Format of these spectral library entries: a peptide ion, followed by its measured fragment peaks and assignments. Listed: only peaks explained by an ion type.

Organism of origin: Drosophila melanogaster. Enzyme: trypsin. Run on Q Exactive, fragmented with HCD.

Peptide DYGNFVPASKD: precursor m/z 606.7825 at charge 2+
120.081	100	Imm-F
136.076	27	Imm-Y
251.102	62	a2
262.140	5	y2
279.097	11	b2
349.172	13	y3
450.161	5	b4
517.262	53	y5
934.462	6	y9
Assignment confidence: 0.98